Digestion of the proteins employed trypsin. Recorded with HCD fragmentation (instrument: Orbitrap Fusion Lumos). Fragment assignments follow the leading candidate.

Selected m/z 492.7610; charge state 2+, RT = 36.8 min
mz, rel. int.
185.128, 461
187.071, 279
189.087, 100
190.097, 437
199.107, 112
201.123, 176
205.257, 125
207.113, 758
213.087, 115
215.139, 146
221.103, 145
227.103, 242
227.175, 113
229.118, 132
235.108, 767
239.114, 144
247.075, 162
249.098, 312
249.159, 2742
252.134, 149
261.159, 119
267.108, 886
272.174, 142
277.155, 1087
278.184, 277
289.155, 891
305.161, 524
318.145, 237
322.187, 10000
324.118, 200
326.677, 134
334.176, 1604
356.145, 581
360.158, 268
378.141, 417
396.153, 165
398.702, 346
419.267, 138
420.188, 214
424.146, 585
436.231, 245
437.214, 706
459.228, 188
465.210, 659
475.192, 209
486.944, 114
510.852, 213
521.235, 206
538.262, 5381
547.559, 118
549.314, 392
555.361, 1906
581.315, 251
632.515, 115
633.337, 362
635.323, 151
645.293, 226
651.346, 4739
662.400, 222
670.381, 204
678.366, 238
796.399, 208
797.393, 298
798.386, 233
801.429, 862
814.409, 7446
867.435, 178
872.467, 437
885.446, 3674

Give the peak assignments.
322.187 -> y(2) | 437.214 -> y(3) | 538.262 -> y(4) | 651.346 -> y(5) | 814.409 -> y(6) | 885.446 -> y(7) | 334.176 -> b(3) | 305.161 -> y(2)-NH3 | 420.188 -> y(3)-NH3 | 521.235 -> y(4)-NH3 | 633.337 -> y(5)-H2O | 796.399 -> y(6)-H2O | 398.702 -> y(6)-H2O++ | 867.435 -> y(7)-H2O | 207.113 -> int. AY-CO | 215.139 -> int. LT | 235.108 -> int. AY | 249.159 -> int. YL-CO | 277.155 -> int. YL

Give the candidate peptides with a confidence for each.
- VAYLTDFR	confident, 99%

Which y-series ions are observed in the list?
y2, y3, y4, y5, y6 and y7.

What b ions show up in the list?
b3.

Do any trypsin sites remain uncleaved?
It has none.

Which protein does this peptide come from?
Putative integral membrane protein (CTHT_0001930, G0RZ72, Chaetomium thermophilum), residues 526 to 533.